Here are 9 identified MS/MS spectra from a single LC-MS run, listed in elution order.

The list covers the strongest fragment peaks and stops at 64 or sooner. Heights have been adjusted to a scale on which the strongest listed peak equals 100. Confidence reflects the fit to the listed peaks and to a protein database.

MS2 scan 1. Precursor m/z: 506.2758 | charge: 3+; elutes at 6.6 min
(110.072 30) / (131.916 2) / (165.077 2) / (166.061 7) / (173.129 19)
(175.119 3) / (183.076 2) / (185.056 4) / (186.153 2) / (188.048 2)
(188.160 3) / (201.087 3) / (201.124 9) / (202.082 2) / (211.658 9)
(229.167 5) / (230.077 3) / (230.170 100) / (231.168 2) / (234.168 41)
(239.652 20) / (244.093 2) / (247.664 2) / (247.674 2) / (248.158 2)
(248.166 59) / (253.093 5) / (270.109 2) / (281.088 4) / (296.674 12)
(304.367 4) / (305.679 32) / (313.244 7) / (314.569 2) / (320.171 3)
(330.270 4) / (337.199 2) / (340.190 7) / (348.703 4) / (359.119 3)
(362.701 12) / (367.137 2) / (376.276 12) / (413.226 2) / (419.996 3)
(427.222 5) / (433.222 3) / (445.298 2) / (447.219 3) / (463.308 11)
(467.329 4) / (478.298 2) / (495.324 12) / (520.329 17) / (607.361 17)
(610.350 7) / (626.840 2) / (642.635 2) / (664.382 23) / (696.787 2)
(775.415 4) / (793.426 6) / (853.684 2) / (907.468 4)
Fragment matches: {"y1 +K(tmt)": 376.276, "y2 +S": 463.308, "y3 +G": 520.329, "y4 +S": 607.361, "y5 +G": 664.382, "y6 +E": 793.426, "y7 +N": 907.468, "b2 +(tmt)-KH": 495.324, "b2^2": 248.166, "b3 +D": 610.350, "b3^2": 305.679, "b4^2 +N": 362.701, "b5^2 +E": 427.222, "y2-H2O": 445.298, "y6-H2O": 775.415, "b2-NH3": 478.298, "b2-NH3^2": 239.652, "b3-H2O^2": 296.674, "b6-NH3^2": 447.219, "a1": 330.270, "a2": 467.329, "internal GSG": 202.082, "internal DN": 230.077, "internal NE": 244.093, "internal HD": 253.093, "internal DNE": 359.119, "internal HDN": 367.137, "immonium H": 110.072, "whole tag": 230.170}
Call: (tmt)-KHDNEGSGSK(tmt)
How sure: strong, 85%
Could also be: K(tmt)HDNEGSGSK(tmt), very weak, 10%
Same sequence; the site is what is uncertain.
Mods: a TMT 6/10/11-plex tag on the N-terminus and a TMT 6/10/11-plex tag on K10
Molecular formula: C57[13C]8H107N17[15N]2O22
Calculated monoisotopic mass: 1515.8047 Da
Cleavages seen: 8 of 9

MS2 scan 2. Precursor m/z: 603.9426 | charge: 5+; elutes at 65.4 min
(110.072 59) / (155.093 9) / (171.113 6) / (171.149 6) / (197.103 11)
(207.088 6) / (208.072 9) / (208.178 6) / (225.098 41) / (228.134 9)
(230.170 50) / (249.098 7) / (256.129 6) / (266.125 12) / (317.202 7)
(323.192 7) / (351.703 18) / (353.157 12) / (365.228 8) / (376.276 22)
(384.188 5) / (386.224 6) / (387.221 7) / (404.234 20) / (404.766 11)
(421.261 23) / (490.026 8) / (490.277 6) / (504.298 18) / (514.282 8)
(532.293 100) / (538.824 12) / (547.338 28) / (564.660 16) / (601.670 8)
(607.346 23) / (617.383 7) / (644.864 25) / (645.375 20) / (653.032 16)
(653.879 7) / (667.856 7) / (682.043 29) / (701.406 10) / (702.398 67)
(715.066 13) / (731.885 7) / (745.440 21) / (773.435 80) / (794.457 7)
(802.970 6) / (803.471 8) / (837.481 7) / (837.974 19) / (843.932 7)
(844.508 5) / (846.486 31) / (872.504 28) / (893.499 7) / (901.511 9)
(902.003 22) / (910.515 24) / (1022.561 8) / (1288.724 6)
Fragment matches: {"y1 +K(tmt)": 376.276, "y4^2 +YLR": 404.766, "y6^2 +RE": 547.338, "y6^3": 365.228, "y11^2": 802.970, "y12^2 +S": 846.486, "y12^3": 564.660, "y13^2 +Q": 910.515, "y13^3": 607.346, "y14^3 +H": 653.032, "y15^2 +S": 1022.561, "y15^3": 682.043, "y16^3 +V": 715.066, "b1 +(tmt)-S": 317.202, "b2 +S": 404.234, "b3 +Q": 532.293, "b4 +I": 645.375, "b5 +G": 702.398, "b6 +A": 773.435, "b7 +V": 872.504, "y6-NH3^2": 538.824, "y8-NH3": 1288.724, "y8-NH3^2": 644.864, "y9-NH3^2": 701.406, "y11-NH3^2": 794.457, "y12-H2O^2": 837.481, "y12-NH3^2": 837.974, "y13-H2O^2": 901.511, "y13-NH3^2": 902.003, "b2-H2O": 386.224, "b3-H2O": 514.282, "a3": 504.298, "a4": 617.383, "a6": 745.440, "a7": 844.508, "internal IG": 171.113, "internal SH-CO": 197.103, "internal SH-H2O": 207.088, "internal SH": 225.098, "internal GAV": 228.134, "internal HQ": 266.125, "internal SHQ": 353.157, "internal SSVI": 387.221, "immonium H": 110.072, "whole tag": 230.170, "y11^2+i": 803.471}
Call: (tmt)-SSQIGAVVSHQSSVIPDREYLRK(tmt) with an M+1 precursor
How sure: very strong, 99%
Mods: a TMT 6/10/11-plex tag on the N-terminus and a TMT 6/10/11-plex tag on K23
Molecular formula: C126[13C]8H222N36[15N]2O40
Calculated monoisotopic mass: 3013.6715 Da
Cleavages seen: 15 of 22

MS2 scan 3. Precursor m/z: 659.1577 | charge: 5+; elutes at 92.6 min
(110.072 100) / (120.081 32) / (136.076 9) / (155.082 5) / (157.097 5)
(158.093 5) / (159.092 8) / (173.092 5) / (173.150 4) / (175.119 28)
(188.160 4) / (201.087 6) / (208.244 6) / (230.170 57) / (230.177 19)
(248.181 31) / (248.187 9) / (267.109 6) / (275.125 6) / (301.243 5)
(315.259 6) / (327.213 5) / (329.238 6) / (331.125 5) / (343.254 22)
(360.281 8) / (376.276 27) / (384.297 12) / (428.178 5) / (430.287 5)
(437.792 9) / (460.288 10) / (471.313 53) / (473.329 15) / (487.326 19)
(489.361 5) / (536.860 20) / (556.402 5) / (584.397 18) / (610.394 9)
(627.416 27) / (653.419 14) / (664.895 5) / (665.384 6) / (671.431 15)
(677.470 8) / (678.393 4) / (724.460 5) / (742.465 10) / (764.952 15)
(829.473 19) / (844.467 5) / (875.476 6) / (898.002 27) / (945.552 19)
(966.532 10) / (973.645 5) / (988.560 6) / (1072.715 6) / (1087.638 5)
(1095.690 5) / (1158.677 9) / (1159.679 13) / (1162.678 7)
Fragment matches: {"y1 +R": 175.119, "y6": 678.393, "y9 +PGL": 945.552, "y12^2 +LNR": 664.895, "y14^2 +SI": 764.952, "y15^2 +E": 829.473, "y16^2 +H": 898.002, "y17^2 +H": 966.532, "b1 +(tmt)-L": 343.254, "b2 +Q": 471.313, "b3 +L": 584.397, "b4 +S": 671.431, "b5 +A": 742.465, "y1-NH3": 158.093, "b4-H2O": 653.419, "b5-H2O": 724.460, "a1": 315.259, "a3": 556.402, "internal PG": 155.082, "internal AE-CO": 173.092, "internal AE": 201.087, "internal HE": 267.109, "internal HH": 275.125, "immonium H": 110.072, "immonium F": 120.081, "whole tag": 230.170}
Call: (tmt)-LQLSAEEDGSVHHESILNRPGLGSIVFR with an M+2 precursor
How sure: strong, 90%
Mods: a TMT 6/10/11-plex tag on the N-terminus
Molecular formula: C141[13C]4H234N41[15N]O45
Calculated monoisotopic mass: 3288.7418 Da
Cleavages seen: 13 of 27

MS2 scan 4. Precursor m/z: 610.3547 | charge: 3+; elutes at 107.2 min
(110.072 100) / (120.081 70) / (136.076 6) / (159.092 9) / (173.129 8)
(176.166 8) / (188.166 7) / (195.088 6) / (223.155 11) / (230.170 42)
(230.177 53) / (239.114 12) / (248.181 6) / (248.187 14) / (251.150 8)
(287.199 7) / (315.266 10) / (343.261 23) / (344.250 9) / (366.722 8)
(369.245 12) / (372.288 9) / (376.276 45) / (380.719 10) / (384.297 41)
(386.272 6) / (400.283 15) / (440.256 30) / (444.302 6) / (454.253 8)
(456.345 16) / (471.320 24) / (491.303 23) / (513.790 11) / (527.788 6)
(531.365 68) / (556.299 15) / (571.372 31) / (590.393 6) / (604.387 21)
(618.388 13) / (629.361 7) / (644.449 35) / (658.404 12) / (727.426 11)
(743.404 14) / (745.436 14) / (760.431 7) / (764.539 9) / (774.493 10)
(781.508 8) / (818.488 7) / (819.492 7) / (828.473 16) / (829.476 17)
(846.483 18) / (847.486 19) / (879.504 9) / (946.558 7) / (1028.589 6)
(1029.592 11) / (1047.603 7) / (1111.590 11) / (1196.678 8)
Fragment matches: {"y1 +K(tmt)": 376.276, "y2 +D": 491.303, "y3 +L": 604.387, "y5 +GI": 774.493, "b1 +(tmt)-R": 386.272, "b4 +PYN": 760.431, "b4^2": 380.719, "b5^2 +F": 454.253, "b6^2 +F": 527.788, "b7 +G": 1111.590, "b7^2": 556.299, "b3-NH3": 629.361, "b4-NH3": 743.404, "a3": 618.388, "immonium F": 120.081, "immonium Y": 136.076, "whole tag": 230.170}
Call: (tmt)-RPYNFFGILDK(tmt) with an M+1 precursor
How sure: very strong, 99%
Mods: a TMT 6/10/11-plex tag on the N-terminus and a TMT 6/10/11-plex tag on K11
Molecular formula: C82[13C]8H136N18[15N]2O20
Calculated monoisotopic mass: 1827.0449 Da
Cleavages seen: 8 of 10

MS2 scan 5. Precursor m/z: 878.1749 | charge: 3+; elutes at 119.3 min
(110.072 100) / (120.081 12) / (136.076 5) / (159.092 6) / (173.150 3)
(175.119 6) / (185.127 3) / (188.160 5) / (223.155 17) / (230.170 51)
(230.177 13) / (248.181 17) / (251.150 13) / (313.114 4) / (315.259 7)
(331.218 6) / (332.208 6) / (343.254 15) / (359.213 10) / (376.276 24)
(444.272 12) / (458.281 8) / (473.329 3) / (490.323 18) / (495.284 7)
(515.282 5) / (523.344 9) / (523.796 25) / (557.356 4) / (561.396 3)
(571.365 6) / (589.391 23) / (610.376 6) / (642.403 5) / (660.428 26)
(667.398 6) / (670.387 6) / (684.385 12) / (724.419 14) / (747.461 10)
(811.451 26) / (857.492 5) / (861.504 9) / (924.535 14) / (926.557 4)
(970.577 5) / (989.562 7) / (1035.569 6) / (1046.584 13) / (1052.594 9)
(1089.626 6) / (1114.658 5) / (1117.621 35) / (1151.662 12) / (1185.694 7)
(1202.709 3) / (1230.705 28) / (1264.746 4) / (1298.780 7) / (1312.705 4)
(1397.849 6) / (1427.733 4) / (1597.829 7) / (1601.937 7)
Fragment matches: {"y1 +K(tmt)": 376.276, "y2 +F": 523.344, "y3 +S": 610.376, "y4 +G": 667.398, "y5 +G": 724.419, "y6 +S": 811.451, "y7 +L": 924.535, "y8 +Q": 1052.594, "y9 +V": 1151.662, "y10 +I": 1264.746, "b1 +(tmt)-L": 343.254, "b2 +F": 490.323, "b3 +V": 589.391, "b4 +A": 660.428, "b5 +S": 747.461, "b6 +N": 861.504, "b7 +Q": 989.562, "b8 +G": 1046.584, "b9 +A": 1117.621, "b10 +L": 1230.705, "b11^2 +H": 684.385, "y8-NH3": 1035.569, "a1": 315.259, "a3": 561.396, "a9": 1089.626, "a10": 1202.709, "internal AL": 185.127, "internal LH-CO": 223.155, "internal LH": 251.150, "immonium H": 110.072, "immonium F": 120.081, "whole tag": 230.170}
Call: (tmt)-LFVASNQGALHIVQLSGGSFK(tmt) with an M+1 precursor
How sure: very strong, 99%
Mods: a TMT 6/10/11-plex tag on the N-terminus and a TMT 6/10/11-plex tag on K21
Molecular formula: C115[13C]8H197N29[15N]2O32
Calculated monoisotopic mass: 2630.4950 Da
Cleavages seen: 20 of 20

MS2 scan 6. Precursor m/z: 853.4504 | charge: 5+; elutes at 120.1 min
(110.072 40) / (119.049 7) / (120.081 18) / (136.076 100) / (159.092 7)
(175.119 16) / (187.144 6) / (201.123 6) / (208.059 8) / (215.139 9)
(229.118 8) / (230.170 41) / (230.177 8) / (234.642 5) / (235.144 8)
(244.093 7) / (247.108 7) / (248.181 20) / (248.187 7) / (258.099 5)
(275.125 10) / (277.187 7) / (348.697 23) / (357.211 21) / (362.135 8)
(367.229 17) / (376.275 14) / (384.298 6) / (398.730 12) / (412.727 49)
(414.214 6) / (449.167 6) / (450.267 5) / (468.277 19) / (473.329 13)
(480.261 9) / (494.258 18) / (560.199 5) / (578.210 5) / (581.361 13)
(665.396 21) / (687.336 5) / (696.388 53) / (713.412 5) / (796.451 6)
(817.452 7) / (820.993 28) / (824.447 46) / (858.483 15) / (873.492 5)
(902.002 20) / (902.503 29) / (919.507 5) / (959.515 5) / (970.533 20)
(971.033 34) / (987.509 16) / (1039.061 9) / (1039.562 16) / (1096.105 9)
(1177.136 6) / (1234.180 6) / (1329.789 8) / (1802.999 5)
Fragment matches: {"y1 +R": 175.119, "y7": 858.483, "y9 +NK(tmt)": 1329.789, "y9^2": 665.396, "y13^2": 873.492, "y14 +G": 1802.999, "y14^2": 902.002, "y15^2 +H": 970.533, "y16^2 +H": 1039.061, "y18^2 +YL": 1177.136, "b1 +(tmt)-H": 367.229, "b2 +T": 468.277, "b2^2": 234.642, "b3 +L": 581.361, "b4 +D": 696.388, "b4^2": 348.697, "b5 +Q": 824.447, "b5^2": 412.727, "b6 +Y": 987.509, "b6^2": 494.258, "b2-H2O": 450.267, "a5": 796.451, "a6": 959.515, "internal TL-CO": 187.144, "internal SL": 201.123, "internal TL": 215.139, "internal LD": 229.118, "internal DQ": 244.093, "internal HH": 275.125, "internal YLH": 414.214, "immonium H": 110.072, "immonium Y": 136.076, "immonium W": 159.092, "whole tag": 230.170, "y14^2+i": 902.503, "y15^2+i": 971.033, "y16^2+i": 1039.562}
Call: (tmt)-HTLDQYVESDYTLLYLHHGLTSDNK(tmt)PSLSWLR with an M+3 precursor
How sure: strong, 90%
Mods: a TMT 6/10/11-plex tag on the N-terminus and a TMT 6/10/11-plex tag on K25
Molecular formula: C188[13C]8H297N47[15N]2O57
Calculated monoisotopic mass: 4259.2057 Da
Cleavages seen: 14 of 31

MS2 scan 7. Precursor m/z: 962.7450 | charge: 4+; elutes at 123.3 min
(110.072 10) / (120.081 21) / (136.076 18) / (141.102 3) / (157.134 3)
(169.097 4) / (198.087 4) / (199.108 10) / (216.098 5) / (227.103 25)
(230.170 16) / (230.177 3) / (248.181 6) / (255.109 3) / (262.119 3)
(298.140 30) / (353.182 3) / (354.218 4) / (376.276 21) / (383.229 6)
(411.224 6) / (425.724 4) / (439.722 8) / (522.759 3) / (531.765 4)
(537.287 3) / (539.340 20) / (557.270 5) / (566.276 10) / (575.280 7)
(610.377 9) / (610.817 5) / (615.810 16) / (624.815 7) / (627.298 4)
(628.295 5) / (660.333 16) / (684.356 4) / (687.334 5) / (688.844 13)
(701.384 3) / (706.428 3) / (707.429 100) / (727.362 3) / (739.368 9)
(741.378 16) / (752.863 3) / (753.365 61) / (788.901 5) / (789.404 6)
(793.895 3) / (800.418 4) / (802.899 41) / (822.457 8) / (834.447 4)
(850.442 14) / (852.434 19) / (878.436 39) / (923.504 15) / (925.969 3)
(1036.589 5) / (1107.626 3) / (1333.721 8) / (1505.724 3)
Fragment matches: {"y1 +K(tmt)": 376.276, "y2 +Y": 539.340, "y3 +A": 610.377, "y4 +P": 707.429, "y4^2": 354.218, "y5 +D": 822.457, "y6 +T": 923.504, "y7 +I": 1036.589, "y8 +A": 1107.626, "y10 +PE": 1333.721, "b3 +(tmt)-GYS": 537.287, "b4 +F": 684.356, "b5 +G": 741.378, "b6 +H": 878.436, "b6^2": 439.722, "b8^2 +PS": 531.765, "b9^2 +S": 575.280, "b10^2 +V": 624.815, "b11^2 +A": 660.333, "b12^2 +G": 688.844, "b13 +E": 1505.724, "b13^2": 753.365, "b14^2 +V": 802.899, "b15^2 +V": 852.434, "b16^2 +F": 925.969, "b8-H2O^2": 522.759, "b9-H2O^2": 566.276, "b10-H2O^2": 615.810, "b14-H2O^2": 793.895, "a6": 850.442, "internal PA-CO": 141.102, "internal PA": 169.097, "internal NT-H2O": 198.087, "internal PE-CO": 199.108, "internal NT": 216.098, "internal PE": 227.103, "internal FN": 262.119, "internal PEA": 298.140, "internal PEAI": 411.224, "internal PEAITD": 627.298, "immonium H": 110.072, "immonium F": 120.081, "immonium Y": 136.076, "whole tag": 230.170}
Call: (tmt)-GYSFGHPSSVAGEVVFNTGLGGYPEAITDPAYK(tmt) with an M+2 precursor
How sure: very strong, 99%
Mods: a TMT 6/10/11-plex tag on the N-terminus and a TMT 6/10/11-plex tag on K33
Molecular formula: C171[13C]8H263N39[15N]2O53
Calculated monoisotopic mass: 3844.9354 Da
Cleavages seen: 22 of 32

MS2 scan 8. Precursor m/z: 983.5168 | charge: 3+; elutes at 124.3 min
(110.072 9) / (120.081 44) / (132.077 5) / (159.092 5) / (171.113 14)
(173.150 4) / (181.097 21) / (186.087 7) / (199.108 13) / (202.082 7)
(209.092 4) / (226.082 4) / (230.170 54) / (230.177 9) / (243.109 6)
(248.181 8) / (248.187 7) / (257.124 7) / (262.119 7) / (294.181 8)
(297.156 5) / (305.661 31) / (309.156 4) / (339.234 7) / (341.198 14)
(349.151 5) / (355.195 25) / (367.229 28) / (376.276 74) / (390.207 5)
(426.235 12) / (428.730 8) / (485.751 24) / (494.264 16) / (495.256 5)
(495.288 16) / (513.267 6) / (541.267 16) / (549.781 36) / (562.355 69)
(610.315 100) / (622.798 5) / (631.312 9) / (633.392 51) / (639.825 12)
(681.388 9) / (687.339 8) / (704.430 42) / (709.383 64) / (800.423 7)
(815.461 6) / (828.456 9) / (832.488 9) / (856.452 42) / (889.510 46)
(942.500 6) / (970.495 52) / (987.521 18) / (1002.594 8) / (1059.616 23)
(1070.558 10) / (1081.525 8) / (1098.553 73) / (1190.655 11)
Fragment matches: {"y1 +K(tmt)": 376.276, "y2 +W": 562.355, "y3 +A": 633.392, "y4 +A": 704.430, "y5 +Q": 832.488, "y6 +G": 889.510, "y7 +L": 1002.594, "y8 +G": 1059.616, "y9 +M": 1190.655, "b1 +(tmt)-H": 367.229, "b2 +Q": 495.288, "b3 +D": 610.315, "b3^2": 305.661, "b4 +V": 709.383, "b4^2": 355.195, "b5 +F": 856.452, "b5^2": 428.730, "b6 +N": 970.495, "b6^2": 485.751, "b7 +Q": 1098.553, "b7^2": 549.781, "y5-NH3": 815.461, "b7-NH3": 1081.525, "b7-NH3^2": 541.267, "b9-H2O^2": 639.825, "a1": 339.234, "a4": 681.388, "a5": 828.456, "a6": 942.500, "a7": 1070.558, "internal GL": 171.113, "internal PT-H2O": 181.097, "internal GQ": 186.087, "internal PT": 199.108, "internal NS": 202.082, "internal NQ": 243.109, "internal GQA": 257.124, "internal FN": 262.119, "internal NSF": 349.151, "internal PTLN": 426.235, "internal PTLNS": 513.267, "immonium H": 110.072, "immonium F": 120.081, "immonium W": 159.092, "whole tag": 230.170}
Call: (tmt)-HQDVFNQPTLNSFMGLGQAAWK(tmt) with an M+1 precursor
How sure: very strong, 99%
Mods: a TMT 6/10/11-plex tag on the N-terminus and a TMT 6/10/11-plex tag on K22
Molecular formula: C128[13C]8H205N33[15N]2O36S
Calculated monoisotopic mass: 2946.5216 Da
Cleavages seen: 16 of 21

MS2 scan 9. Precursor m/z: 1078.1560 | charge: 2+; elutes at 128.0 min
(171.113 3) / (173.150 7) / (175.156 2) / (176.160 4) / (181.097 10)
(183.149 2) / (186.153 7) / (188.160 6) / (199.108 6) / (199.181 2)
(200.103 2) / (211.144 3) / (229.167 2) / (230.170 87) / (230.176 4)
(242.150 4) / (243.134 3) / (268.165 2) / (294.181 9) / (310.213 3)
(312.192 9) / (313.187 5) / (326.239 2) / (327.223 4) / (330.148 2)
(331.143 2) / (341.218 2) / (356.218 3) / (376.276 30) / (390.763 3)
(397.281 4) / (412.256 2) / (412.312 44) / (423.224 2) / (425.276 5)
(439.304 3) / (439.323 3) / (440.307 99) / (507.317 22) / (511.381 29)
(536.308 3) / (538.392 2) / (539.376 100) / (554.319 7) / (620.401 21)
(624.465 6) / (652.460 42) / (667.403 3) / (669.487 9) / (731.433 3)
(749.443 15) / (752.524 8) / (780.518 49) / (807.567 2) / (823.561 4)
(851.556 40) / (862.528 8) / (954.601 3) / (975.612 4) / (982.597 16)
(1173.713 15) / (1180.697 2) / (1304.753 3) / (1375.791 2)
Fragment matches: {"y1 +K(tmt)": 376.276, "y2 +M": 507.317, "y3 +L": 620.401, "y4 +E": 749.443, "y5 +I": 862.528, "y6 +L": 975.612, "y8 +PT": 1173.713, "y9 +M": 1304.753, "y10 +A": 1375.791, "b1 +(tmt)-P": 327.223, "b2 +L": 440.307, "b3 +V": 539.376, "b4 +I": 652.460, "b5 +Q": 780.518, "b6 +A": 851.556, "b7 +M": 982.597, "b9 +PT": 1180.697, "y4-H2O": 731.433, "a2": 412.312, "a3": 511.381, "a4": 624.465, "a5": 752.524, "a6": 823.561, "a7": 954.601, "internal PT-CO": 171.113, "internal PT-H2O": 181.097, "internal PT": 199.108, "internal QA": 200.103, "internal IQ": 242.150, "internal IE": 243.134, "internal PTL-H2O": 294.181, "internal PTL": 312.192, "internal IQA": 313.187, "internal MPT": 330.148, "internal QAM": 331.143, "internal VIQ": 341.218, "internal LIE": 356.218, "internal VIQA": 412.256, "internal PTLI": 425.276, "internal PTLIE": 554.319, "internal PTLIEL": 667.403, "whole tag": 230.170}
Call: (tmt)-PLVIQAMPTLIELMK(tmt)
How sure: very strong, 99%
Mods: a TMT 6/10/11-plex tag on the N-terminus and a TMT 6/10/11-plex tag on K15
Molecular formula: C94[13C]8H177N19[15N]2O24S2
Calculated monoisotopic mass: 2154.2926 Da
Cleavages seen: 13 of 14

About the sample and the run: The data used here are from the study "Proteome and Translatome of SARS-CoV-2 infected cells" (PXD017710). Sample source (organism): Homo sapiens. Methanol/chloroform precipitation, urea lysis, LysC/trypsin digestion, C18 SepPak desalting, TMT labelling, pooling, high-pH reversed-phase fractionation (8 fractions); Q Exactive HF. The sample: run type: fraction series; material: cells; fraction: 8. Peptides were produced with trypsin as the protease. Fragmentation: HCD; instrument: Q Exactive HF.